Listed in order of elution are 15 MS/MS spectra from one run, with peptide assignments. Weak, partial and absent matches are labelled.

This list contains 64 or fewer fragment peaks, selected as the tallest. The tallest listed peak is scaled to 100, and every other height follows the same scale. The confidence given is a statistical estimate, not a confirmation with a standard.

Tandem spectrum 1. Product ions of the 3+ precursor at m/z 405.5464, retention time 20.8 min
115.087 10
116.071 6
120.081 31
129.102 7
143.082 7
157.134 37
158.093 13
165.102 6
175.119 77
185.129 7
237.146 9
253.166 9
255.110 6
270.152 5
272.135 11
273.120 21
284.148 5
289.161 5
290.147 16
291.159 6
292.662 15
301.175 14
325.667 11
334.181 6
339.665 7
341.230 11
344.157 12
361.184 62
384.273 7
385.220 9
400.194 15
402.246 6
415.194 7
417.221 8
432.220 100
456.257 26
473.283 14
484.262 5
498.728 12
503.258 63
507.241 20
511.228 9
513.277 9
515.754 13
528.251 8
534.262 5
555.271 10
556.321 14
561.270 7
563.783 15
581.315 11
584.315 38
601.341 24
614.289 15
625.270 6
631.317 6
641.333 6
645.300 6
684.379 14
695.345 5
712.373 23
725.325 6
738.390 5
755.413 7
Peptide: ALRDQQAAADR
Posterior probability: 0.99
Could also be: n/a
Elemental formula: C48H83N19O18
Explained intensity: 71%
Protein match: Protein GrpE (grpE, P9WMT5)
Order not fixed by the main ion series: A1-L2
Assigned peaks: 115.087 [internal-AA-CO]; 143.082 [internal-AA]; 157.134 [a2]; 158.093 [y1-NH3]; 175.119 [y1]; 185.129 [b2]; 272.135 [y2-H2O]; 273.120 [y2-NH3]; 284.148 [b5-NH3^2]; 290.147 [y2]; 292.662 [b5^2]; 341.230 [b3]; 344.157 [y3-NH3]; 361.184 [y3]; 385.220 [internal-LRD]; 400.194 [internal-RDQ]; 415.194 [y4-NH3]; 432.220 [y4]; 456.257 [b4]; 503.258 [y5]; 507.241 [y9-NH3^2]; 513.277 [internal-LRDQ]; 515.754 [y9^2]; 528.251 [internal-RDQQ]; 556.321 [a5]; 563.783 [y10-NH3^2]; 584.315 [b5]; 614.289 [y6-NH3]; 631.317 [y6]; 684.379 [a6]; 695.345 [b6-NH3]; 712.373 [b6]

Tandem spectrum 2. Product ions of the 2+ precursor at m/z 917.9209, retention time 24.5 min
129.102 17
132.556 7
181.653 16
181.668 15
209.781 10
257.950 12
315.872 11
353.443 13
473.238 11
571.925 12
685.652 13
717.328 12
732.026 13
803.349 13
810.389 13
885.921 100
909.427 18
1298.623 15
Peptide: SKGEAGTGDVSNATTHM(ox)R
Posterior probability: 0.60
Could also be: n/a
Assigned peaks: 473.238 [b5]; 717.328 [y14^2]; 803.349 [b9]; 885.921 [prec-CH4SO^2]

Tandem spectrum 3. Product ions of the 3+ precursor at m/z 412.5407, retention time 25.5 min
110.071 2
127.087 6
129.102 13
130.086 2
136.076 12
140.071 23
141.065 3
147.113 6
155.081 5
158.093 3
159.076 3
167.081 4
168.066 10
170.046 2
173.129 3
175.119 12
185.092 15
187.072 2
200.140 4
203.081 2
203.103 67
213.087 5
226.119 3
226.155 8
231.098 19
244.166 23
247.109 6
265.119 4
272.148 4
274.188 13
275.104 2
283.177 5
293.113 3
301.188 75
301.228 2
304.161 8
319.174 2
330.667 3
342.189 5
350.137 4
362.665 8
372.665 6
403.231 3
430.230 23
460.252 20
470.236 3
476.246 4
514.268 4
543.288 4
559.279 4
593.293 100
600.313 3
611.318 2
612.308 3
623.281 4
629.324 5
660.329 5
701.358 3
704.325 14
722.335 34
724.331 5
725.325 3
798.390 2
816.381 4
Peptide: KNIDTGM(ox)GVER
Posterior probability: 0.90
Could also be: n/a
Elemental formula: C49H86N16O19S
Explained intensity: 11%
Protein match: Alanine--tRNA ligase (alaS, P9WFW7)
Order not fixed by the main ion series: K1-G6
Assigned peaks: 158.093 [y1-NH3]; 175.119 [y1]; 226.119 [b2-NH3]; 304.161 [y2]; 403.231 [y3]; 460.252 [y4]; 543.288 [y5-CH4SO]; 600.313 [y6-CH4SO]; 611.318 [b6-H2O]; 629.324 [b6]; 701.358 [y7-CH4SO]; 816.381 [y8-CH4SO]
Probably mixed in: TEYEGPK/2 at m/z 412.20, with 147.113 [y1]; 231.098 [b2]; 244.166 [y2]; 301.188 [y3]; 430.230 [y4]; 593.293 [y5]; 722.335 [y6]

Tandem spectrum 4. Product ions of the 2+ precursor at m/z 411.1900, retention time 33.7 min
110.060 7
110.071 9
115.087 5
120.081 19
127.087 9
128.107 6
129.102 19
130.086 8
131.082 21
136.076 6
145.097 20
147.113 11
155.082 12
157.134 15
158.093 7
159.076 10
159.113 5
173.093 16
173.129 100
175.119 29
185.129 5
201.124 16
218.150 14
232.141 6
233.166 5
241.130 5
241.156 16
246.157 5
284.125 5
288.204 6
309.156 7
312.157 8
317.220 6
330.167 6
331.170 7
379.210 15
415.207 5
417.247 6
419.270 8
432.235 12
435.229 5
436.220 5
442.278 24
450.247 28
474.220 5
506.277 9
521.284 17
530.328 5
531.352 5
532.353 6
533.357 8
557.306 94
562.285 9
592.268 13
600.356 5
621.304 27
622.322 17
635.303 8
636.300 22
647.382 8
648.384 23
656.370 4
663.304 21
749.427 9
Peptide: SAAC(cam)WAR
Posterior probability: 0.90
Could also be: n/a
Elemental formula: C34H52N12O10S
Explained intensity: 14%
Protein match: Mycofactocin precursor peptide peptidase (mftE, P9WP59)
Order not fixed by the main ion series: S1-A2
Assigned peaks: 131.082 [a2]; 158.093 [y1-NH3]; 159.076 [b2]; 175.119 [y1]; 246.157 [y2]; 415.207 [y3-NH3]; 432.235 [y3]; 592.268 [y4]; 663.304 [y5]

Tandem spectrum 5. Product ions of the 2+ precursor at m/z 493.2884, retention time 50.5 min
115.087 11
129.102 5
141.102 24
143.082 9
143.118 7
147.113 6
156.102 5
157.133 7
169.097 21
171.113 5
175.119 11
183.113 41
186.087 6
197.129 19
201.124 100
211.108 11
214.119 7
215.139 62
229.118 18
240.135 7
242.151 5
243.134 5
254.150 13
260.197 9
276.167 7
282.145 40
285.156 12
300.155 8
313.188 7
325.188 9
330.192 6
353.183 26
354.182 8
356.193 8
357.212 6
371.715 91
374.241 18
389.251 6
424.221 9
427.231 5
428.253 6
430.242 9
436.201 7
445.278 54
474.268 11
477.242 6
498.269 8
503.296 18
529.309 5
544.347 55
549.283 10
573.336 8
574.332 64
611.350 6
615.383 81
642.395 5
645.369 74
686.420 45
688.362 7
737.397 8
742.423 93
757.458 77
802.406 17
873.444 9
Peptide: EVAAAVANIK
Posterior probability: 0.99
Could also be: n/a
Elemental formula: C43H76N12O14
Explained intensity: 48%
Protein match: Methionine synthase (metH, O33259)
Order not fixed by the main ion series: E1-V2
Assigned peaks: 115.087 [internal-AA-CO]; 129.102 [y1-H2O]; 143.082 [internal-AA]; 143.118 [internal-VA-CO]; 147.113 [y1]; 171.113 [internal-VA]; 186.087 [internal-AN]; 201.124 [a2]; 211.108 [b2-H2O]; 214.119 [internal-AAA]; 229.118 [b2]; 242.151 [internal-VAA]; 260.197 [y2]; 282.145 [b3-H2O]; 285.156 [internal-VAN]; 300.155 [b3]; 313.188 [internal-VAAA]; 353.183 [b4-H2O]; 356.193 [internal-AVAN]; 357.212 [y3-NH3]; 374.241 [y3]; 424.221 [b5-H2O]; 428.253 [y4-NH3]; 445.278 [y4]; 544.347 [y5]; 615.383 [y6]; 686.420 [y7]; 757.458 [y8]
Probably mixed in: ELPAANITR/2 at m/z 492.78, with 175.119 [y1]; 243.134 [b2]; 276.167 [y2]; 389.251 [y3]; 503.296 [y4]; 574.332 [y5]; 645.369 [y6]; 742.423 [y7]

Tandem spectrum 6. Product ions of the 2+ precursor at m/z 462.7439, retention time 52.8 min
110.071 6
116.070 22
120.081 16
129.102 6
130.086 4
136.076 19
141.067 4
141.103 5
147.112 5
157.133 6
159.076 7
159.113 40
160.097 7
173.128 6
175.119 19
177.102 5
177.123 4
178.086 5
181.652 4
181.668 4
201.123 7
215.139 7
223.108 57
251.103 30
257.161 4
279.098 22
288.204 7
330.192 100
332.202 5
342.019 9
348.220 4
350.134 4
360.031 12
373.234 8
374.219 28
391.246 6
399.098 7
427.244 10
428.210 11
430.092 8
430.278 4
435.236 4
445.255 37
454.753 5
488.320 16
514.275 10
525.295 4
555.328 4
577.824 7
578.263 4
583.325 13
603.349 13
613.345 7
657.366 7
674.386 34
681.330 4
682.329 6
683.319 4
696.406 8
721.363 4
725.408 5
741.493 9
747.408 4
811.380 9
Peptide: SYADLTVR
Posterior probability: 0.99
Could also be: n/a
Elemental formula: C40H65N11O14
Explained intensity: 26%
Protein match: Uncharacterized HTH-type transcriptional regulator Rv0767c (Rv0767c, P9WMD7)
Order not fixed by the main ion series: S1-Y2, L5-V7
Assigned peaks: 136.076 [imm. Y]; 175.119 [y1]; 223.108 [a2]; 251.103 [b2]; 257.161 [y2-NH3]; 350.134 [internal-YAD]; 488.320 [y4]; 603.349 [y5]; 674.386 [y6]

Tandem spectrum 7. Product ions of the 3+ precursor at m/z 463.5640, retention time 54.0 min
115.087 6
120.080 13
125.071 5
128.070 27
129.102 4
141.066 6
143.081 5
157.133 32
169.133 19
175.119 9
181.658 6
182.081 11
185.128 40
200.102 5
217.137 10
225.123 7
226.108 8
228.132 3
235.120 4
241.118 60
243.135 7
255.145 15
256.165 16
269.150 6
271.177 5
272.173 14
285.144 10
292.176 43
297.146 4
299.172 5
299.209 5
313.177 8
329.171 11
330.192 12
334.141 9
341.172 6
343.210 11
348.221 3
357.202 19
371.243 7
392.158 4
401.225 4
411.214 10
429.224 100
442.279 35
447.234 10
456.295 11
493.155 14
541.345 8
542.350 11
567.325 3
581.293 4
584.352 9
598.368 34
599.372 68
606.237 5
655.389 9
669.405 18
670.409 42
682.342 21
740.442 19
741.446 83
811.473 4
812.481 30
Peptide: C(cam)M(ox)GGAIQAQLAPR
Posterior probability: 0.90
Could also be: n/a
Elemental formula: C56H97N19O18S2
Explained intensity: 10%
Protein match: Fructose-1,6-bisphosphatase class 2 (glpX, P9WN21)
Order not fixed by the main ion series: C1-A5
Assigned peaks: 175.119 [y1]; 255.145 [y2-NH3]; 272.173 [y2]; 343.210 [y3]; 456.295 [y4]; 493.155 [b5]; 567.325 [y5-NH3]; 584.352 [y5]; 606.237 [b6]; 655.389 [y6]
Probably mixed in: LAAAGVAVPR/2 at m/z 462.79, with 185.128 [b2]; 256.165 [b3]; 371.243 [y3]; 442.279 [y4]; 541.345 [y5]; 598.368 [y6]; 669.405 [y7]; 740.442 [y8]

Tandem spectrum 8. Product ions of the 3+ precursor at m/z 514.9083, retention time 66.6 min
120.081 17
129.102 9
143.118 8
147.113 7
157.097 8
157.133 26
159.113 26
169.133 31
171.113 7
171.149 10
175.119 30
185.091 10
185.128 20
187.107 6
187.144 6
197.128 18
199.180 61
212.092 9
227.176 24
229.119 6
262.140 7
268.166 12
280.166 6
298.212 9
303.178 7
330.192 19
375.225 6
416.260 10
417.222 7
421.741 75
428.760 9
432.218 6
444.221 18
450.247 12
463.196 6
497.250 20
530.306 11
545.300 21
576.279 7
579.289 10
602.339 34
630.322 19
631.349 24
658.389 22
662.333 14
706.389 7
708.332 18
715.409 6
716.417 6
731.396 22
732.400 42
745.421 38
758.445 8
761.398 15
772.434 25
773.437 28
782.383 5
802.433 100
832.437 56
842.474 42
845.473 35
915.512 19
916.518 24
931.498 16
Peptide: VVFTDGSEEEFQR
Posterior probability: 0.90
Could also be: n/a
Elemental formula: C67H99N17O25
Explained intensity: 8%
Protein match: Phosphoenolpyruvate carboxykinase [GTP] (pckG, P9WIH3)
Order not fixed by the main ion series: V1-E8
Assigned peaks: 120.081 [imm. F]; 171.149 [a2]; 175.119 [y1]; 303.178 [y2]; 450.247 [y3]; 579.289 [y4]; 708.332 [y5]

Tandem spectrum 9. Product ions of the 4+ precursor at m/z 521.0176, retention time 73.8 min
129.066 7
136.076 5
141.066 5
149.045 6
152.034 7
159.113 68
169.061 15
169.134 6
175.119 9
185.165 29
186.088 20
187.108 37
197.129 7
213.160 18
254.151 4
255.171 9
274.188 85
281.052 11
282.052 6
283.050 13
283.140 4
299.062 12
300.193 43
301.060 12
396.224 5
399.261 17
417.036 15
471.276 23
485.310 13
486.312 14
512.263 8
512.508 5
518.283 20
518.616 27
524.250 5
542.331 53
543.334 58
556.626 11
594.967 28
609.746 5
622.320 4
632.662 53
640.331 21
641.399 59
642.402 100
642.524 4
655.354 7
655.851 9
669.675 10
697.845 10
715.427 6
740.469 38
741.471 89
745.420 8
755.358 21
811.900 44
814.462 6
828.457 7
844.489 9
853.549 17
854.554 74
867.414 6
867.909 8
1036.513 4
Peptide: GQLDDSRPGNGRPVTAADVR
Posterior probability: 0.90
Could also be: n/a
Elemental formula: C84H141N31O31
Explained intensity: 21%
Protein match: Conserved protein (Rv1732c, P71990)
Order not fixed by the main ion series: G1-Q2, S6-R7, P8-R12, P13-D18
Assigned peaks: 169.061 [b2-NH3]; 175.119 [y1]; 186.088 [b2]; 274.188 [y2]; 518.283 [y15^3]; 518.616 [y15^3 M+1]; 556.626 [y16^3]; 594.967 [y17^3]; 632.662 [y18^3]; 655.354 [y13^2]; 655.851 [y13^2 M+1]; 828.457 [y8]
Probably mixed in: SVIVVGPQLK/2 at m/z 520.33, with 187.108 [b2]; 300.193 [b3]; 399.261 [b4]; 485.310 [y4]; 542.331 [y5]; 641.399 [y6]; 740.469 [y7]; 853.549 [y8]

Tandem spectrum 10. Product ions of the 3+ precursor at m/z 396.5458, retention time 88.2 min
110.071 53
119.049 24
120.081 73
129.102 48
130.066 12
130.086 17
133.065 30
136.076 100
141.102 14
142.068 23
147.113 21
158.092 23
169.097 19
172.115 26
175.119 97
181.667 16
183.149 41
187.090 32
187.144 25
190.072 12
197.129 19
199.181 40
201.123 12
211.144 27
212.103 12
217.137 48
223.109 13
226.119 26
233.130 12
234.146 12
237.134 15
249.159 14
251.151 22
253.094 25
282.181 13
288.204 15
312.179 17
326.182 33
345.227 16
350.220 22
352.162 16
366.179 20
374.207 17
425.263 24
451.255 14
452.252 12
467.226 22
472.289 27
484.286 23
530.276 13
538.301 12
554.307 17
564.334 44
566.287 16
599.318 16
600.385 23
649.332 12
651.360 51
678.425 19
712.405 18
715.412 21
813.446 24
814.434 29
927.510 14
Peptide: YPLYPELHR
Posterior probability: 0.99
Could also be: n/a
Elemental formula: C57H82N14O14
Explained intensity: 30%
Protein match: Serine hydroxymethyltransferase 2 (glyA2, P9WGI7)
Order not fixed by the main ion series: Y1-P2
Assigned peaks: 110.071 [imm. H]; 136.076 [imm. Y]; 158.092 [y1-NH3]; 175.119 [y1]; 233.130 [a2]; 312.179 [y2]; 326.182 [y5^2]; 374.207 [b3]; 425.263 [y3]; 554.307 [y4]; 651.360 [y5]; 814.434 [y6]; 927.510 [y7]

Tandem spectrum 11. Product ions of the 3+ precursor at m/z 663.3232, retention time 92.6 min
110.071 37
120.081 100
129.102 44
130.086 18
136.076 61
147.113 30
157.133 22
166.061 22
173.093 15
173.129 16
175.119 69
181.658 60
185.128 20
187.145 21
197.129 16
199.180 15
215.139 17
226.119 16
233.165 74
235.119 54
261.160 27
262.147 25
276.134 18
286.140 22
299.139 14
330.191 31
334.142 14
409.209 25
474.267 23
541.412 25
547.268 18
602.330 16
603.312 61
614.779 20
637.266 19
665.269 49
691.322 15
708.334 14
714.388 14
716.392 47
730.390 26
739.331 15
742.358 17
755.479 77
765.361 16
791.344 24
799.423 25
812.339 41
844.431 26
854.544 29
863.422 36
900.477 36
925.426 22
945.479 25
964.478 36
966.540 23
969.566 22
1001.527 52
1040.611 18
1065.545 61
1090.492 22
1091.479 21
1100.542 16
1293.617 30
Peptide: FQGFEVYTATNGAQALDR
Posterior probability: 0.90
Could also be: n/a
Elemental formula: C88H130N24O29
Explained intensity: 21%
Protein match: Possible two component system response transcriptional positive regulator PhoP (phoP, P71814)
Order not fixed by the main ion series: F1-Q2, G3-V6, Y7-A9, G12-A13, A15-D17
Assigned peaks: 120.081 [imm. F]; 136.076 [imm. Y]; 175.119 [y1]; 276.134 [b2]; 334.142 [internal-GFE]; 474.267 [y4]; 602.330 [y5]; 708.334 [b6]; 730.390 [y7]; 844.431 [y8]; 945.479 [y9]; 1100.542 [y11-NH3]
Probably mixed in: AGLAAGQKPTAVIFGC(cam)ADSR/3 at m/z 664.01, with 665.269 [y6]; 812.339 [y7]; 925.426 [y8]; 966.540 [b11]

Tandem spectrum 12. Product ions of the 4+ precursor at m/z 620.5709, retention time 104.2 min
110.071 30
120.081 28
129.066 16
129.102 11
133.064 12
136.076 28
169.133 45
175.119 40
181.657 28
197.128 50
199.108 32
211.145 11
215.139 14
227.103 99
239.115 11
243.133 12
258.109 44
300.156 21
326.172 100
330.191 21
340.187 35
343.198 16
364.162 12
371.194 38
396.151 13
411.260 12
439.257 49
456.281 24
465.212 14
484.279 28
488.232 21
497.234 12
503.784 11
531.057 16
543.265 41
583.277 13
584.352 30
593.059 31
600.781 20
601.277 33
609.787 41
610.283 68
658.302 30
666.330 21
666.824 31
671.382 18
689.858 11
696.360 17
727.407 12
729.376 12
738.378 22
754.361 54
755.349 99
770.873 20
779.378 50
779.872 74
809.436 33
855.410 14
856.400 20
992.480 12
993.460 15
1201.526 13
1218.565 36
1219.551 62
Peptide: AGELLPVEIPEIPEHTPNGSSHR
Posterior probability: 0.99
Could also be: n/a
Elemental formula: C108H171N31O36
Explained intensity: 44%
Protein match: CTP synthase (pyrG, P9WHK7)
Order not fixed by the main ion series: A1-G2, P6-E8, P10-E11, P13-E14, P17-N18, G19-H22
Assigned peaks: 110.071 [imm. H]; 129.066 [b2]; 175.119 [y1]; 258.109 [b3]; 300.156 [internal-GEL]; 326.172 [internal-PVE]; 340.187 [internal-EIP]; 343.198 [a4]; 364.162 [internal-PEH]; 371.194 [b4]; 439.257 [internal-LPVE]; 456.281 [a5]; 465.212 [internal-PEHT]; 484.279 [b5]; 543.265 [y5]; 600.781 [y11-H2O^2]; 601.277 [y11-NH3^2]; 609.787 [y11^2]; 666.330 [y12^2]; 754.361 [y7]; 779.378 [y14^2]; 809.436 [b8]; 855.410 [y8]; 992.480 [y9]; 1201.526 [y11-NH3]; 1218.565 [y11]

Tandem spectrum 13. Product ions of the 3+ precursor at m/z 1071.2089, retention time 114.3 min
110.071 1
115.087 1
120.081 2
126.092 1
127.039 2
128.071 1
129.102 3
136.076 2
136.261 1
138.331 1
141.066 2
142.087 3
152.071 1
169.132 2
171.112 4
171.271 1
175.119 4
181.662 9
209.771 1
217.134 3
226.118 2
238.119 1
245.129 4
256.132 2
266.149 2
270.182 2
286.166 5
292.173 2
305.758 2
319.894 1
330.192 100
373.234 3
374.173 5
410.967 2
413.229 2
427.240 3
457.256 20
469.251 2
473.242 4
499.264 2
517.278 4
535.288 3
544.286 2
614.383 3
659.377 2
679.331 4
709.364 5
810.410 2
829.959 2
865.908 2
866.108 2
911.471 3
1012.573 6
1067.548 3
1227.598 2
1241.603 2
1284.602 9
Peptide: SSVVKIDPSVPFEVAC(cam)LVGC(cam)GVTTGYGSAVR
Posterior probability: 0.90
Could also be: n/a
Elemental formula: C140H227N37O45S2
Explained intensity: 28%
Protein match: Alcohol dehydrogenase B (adhB, P9WQC7)
Order not fixed by the main ion series: S1-I6, D7-S9, P11-V18, G21-V22, G25-V30
Assigned peaks: 120.081 [imm. F]; 136.076 [imm. Y]; 175.119 [y1]; 256.132 [b3-H2O]; 270.182 [internal-LVG]; 374.173 [internal-PFE]; 457.256 [b9^2]; 473.242 [internal-VPFE]; 614.383 [b6]; 709.364 [y7]; 810.410 [y8]; 911.471 [y9]; 1012.573 [b10]; 1067.548 [y11]; 1227.598 [y12]; 1284.602 [y13]

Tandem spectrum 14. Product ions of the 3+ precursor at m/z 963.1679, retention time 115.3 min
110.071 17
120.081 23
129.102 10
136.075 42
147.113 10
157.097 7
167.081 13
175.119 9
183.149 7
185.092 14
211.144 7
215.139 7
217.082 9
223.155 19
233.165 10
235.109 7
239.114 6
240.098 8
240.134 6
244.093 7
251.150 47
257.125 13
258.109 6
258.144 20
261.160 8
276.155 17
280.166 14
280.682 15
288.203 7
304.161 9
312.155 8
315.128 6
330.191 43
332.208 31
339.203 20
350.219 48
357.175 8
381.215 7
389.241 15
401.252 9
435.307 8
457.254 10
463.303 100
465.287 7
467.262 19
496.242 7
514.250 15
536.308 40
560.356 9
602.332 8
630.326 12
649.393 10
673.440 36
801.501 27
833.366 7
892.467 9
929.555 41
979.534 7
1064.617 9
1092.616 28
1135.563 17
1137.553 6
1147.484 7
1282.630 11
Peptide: HLVLPLQQYPSLTDFGDANEIFIEK
Posterior probability: 0.99
Could also be: n/a
Elemental formula: C134H203N31O40
Explained intensity: 81%
Protein match: Methyl-branched alkylpyrone synthesis polyketide synthase-like Pks11 (pks11, P9WPF3)
Order not fixed by the main ion series: H1-L2, P10-D14, G16-E20
Assigned peaks: 110.071 [imm. H]; 120.081 [imm. F]; 129.102 [y1-H2O]; 136.075 [imm. Y]; 147.113 [y1]; 157.097 [internal-PS-CO]; 167.081 [internal-PS-H2O]; 183.149 [internal-LP-CO]; 185.092 [internal-PS]; 211.144 [internal-LP]; 215.139 [internal-LT]; 217.082 [internal-TD]; 223.155 [a2]; 233.165 [internal-IF-CO]; 244.093 [internal-NE]; 251.150 [b2]; 257.125 [internal-QQ]; 258.144 [y2-H2O]; 261.160 [internal-IF]; 276.155 [y2]; 280.682 [b5^2]; 315.128 [internal-ANE]; 332.208 [b3-H2O]; 339.203 [internal-PLQ]; 350.219 [b3]; 357.175 [internal-NEI]; 389.241 [y3]; 401.252 [b7^2]; 435.307 [a4]; 463.303 [b4]; 465.287 [b8^2]; 467.262 [internal-PLQQ]; 514.250 [internal-PSLTD]; 536.308 [y4]; 560.356 [b5]; 630.326 [internal-PLQQY]; 649.393 [y5]; 673.440 [b6]; 801.501 [b7]; 929.555 [b8]; 1092.616 [b9]; 1135.563 [y10]; 1282.630 [y11]

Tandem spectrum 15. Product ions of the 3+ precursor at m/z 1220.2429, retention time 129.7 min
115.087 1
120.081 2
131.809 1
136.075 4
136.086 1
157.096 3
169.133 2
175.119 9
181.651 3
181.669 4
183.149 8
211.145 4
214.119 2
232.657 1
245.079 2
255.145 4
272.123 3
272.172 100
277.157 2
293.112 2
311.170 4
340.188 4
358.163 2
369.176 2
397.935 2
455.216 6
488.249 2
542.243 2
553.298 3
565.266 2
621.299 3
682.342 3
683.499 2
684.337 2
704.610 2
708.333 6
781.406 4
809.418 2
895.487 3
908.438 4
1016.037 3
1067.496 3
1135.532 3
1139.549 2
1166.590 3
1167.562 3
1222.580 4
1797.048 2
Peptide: GDVNPVGGLEEVLYELSPIEDFSGSM(ox)SLSFSDPR
Posterior probability: 0.90
Could also be: n/a
Elemental formula: C160H244N38O58S
Explained intensity: 79%
Protein match: DNA-directed RNA polymerase subunit beta (rpoB, P9WGY9)
Order not fixed by the main ion series: G1-V3, N4-L9, L13-M26, S27-L28, F30-D32
Assigned peaks: 120.081 [imm. F]; 136.075 [imm. Y]; 157.096 [internal-VG]; 175.119 [y1]; 183.149 [internal-PI-CO]; 211.145 [internal-PI]; 214.119 [internal-VN]; 245.079 [internal-ED]; 255.145 [y2-NH3]; 272.123 [b3]; 272.172 [y2]; 277.157 [internal-LY]; 293.112 [internal-YE]; 311.170 [internal-VNP]; 340.188 [internal-PIE]; 358.163 [internal-EEV]; 455.216 [internal-PIED]; 553.298 [internal-PVGGLE]; 565.266 [b6-NH3]; 621.299 [y5]; 708.333 [y6]; 809.418 [b9]; 908.438 [y8]; 1067.496 [b11]; 1135.532 [y11-CH4SO]; 1166.590 [b12]

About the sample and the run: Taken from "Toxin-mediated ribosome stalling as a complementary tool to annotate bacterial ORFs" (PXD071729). Species of origin: Mycobacterium tuberculosis H37Rv. Protein digestion was performed with trypsin. These spectra were measured on Orbitrap Eclipse.